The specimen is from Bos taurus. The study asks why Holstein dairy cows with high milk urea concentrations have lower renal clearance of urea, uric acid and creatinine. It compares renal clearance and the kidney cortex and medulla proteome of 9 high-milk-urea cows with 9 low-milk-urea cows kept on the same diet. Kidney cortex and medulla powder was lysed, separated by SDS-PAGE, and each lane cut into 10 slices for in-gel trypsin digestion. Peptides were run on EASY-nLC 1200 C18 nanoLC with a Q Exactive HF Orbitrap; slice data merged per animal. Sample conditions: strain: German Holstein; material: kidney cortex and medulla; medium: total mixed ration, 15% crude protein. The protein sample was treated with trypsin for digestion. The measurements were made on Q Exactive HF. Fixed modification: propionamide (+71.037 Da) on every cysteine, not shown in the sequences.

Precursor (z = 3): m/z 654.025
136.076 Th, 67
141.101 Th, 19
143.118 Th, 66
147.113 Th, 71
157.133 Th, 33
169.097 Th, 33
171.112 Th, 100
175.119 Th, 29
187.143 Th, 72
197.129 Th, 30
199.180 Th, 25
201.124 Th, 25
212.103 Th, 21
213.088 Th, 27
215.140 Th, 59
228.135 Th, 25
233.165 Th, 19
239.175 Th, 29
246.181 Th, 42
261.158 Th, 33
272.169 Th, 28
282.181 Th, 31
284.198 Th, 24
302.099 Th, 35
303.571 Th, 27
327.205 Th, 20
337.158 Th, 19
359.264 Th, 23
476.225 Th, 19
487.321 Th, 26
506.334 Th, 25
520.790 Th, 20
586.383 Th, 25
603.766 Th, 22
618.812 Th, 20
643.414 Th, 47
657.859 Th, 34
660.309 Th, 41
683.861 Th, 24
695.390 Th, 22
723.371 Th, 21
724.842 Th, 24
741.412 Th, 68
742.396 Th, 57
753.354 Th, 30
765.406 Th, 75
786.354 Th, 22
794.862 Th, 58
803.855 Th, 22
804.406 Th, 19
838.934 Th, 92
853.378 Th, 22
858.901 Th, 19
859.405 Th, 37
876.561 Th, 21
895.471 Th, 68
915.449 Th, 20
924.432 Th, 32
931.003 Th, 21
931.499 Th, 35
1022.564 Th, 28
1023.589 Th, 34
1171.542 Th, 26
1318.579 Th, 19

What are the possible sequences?
VAIFGGTHGN[+0.9840]ELTGVFLVK (confidence 90%)

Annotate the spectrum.
143.118 a2, 147.113 y1, 171.112 b2, 246.181 y2, 284.198 b3, 302.099 GN[+0.9840]E internal, 359.264 y3, 506.334 y4, 657.859 y12^2, 765.406 y15^2, 838.934 y16^2, 876.561 y8, 895.471 y17^2, 931.003 y18^2, 931.499 y18^2 iso1

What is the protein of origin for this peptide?
Aspartoacylase (ASPA, P46446), residues 14 to 32.

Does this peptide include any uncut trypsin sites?
No missed cleavages.

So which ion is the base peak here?
m/z 171.112 corresponds to b2, i.e. the first 2 residues (VA), charge 1+.